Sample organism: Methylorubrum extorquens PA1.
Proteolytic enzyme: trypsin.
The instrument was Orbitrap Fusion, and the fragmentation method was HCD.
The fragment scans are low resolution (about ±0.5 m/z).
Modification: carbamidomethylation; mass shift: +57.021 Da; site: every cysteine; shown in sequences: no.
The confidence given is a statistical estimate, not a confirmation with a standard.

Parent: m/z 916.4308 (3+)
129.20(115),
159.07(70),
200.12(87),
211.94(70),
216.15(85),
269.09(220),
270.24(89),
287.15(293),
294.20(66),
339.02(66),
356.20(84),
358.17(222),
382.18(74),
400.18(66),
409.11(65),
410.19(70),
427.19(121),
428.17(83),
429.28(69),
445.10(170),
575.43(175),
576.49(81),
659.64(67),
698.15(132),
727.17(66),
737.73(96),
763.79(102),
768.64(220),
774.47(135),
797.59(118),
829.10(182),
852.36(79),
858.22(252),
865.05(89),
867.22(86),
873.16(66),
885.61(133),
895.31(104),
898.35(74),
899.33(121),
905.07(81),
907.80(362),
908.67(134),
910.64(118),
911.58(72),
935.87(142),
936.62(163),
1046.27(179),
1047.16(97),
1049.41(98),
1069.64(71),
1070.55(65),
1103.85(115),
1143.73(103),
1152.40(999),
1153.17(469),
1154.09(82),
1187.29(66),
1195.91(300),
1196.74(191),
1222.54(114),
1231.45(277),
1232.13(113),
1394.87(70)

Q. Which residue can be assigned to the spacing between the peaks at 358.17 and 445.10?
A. The difference is 86.93, which corresponds to serine (S), residue mass 87.03.

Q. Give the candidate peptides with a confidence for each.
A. ASQASPDGYTIMMGHMGTHGAAPALFK
Reliability: 99%

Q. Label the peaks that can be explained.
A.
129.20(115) y1-H2O,
159.07(70) b2,
200.12(87) none,
211.94(70) none,
216.15(85) none,
269.09(220) b3-H2O,
270.24(89) none,
287.15(293) b3,
294.20(66) y2,
339.02(66) none,
356.20(84) none,
358.17(222) b4,
382.18(74) none,
400.18(66) none,
409.11(65) none,
410.19(70) none,
427.19(121) b5-H2O,
428.17(83) none,
429.28(69) none,
445.10(170) b5,
575.43(175) y5,
576.49(81) y5 iso1,
659.64(67) none,
698.15(132) y14++,
727.17(66) none,
737.73(96) none,
763.79(102) y15++,
768.64(220) y22+++,
774.47(135) y8,
797.59(118) y23+++,
829.10(182) y16++,
852.36(79) none,
858.22(252) none,
865.05(89) none,
867.22(86) none,
873.16(66) none,
885.61(133) y17++,
895.31(104) none,
898.35(74) none,
899.33(121) none,
905.07(81) none,
907.80(362) none,
908.67(134) none,
910.64(118) none,
911.58(72) none,
935.87(142) y18++,
936.62(163) none,
1046.27(179) y20++,
1047.16(97) none,
1049.41(98) none,
1069.64(71) y11,
1070.55(65) none,
1103.85(115) y21++,
1143.73(103) none,
1152.40(999) y22++,
1153.17(469) none,
1154.09(82) none,
1187.29(66) none,
1195.91(300) y23++,
1196.74(191) none,
1222.54(114) b12,
1231.45(277) y24++,
1232.13(113) none,
1394.87(70) y14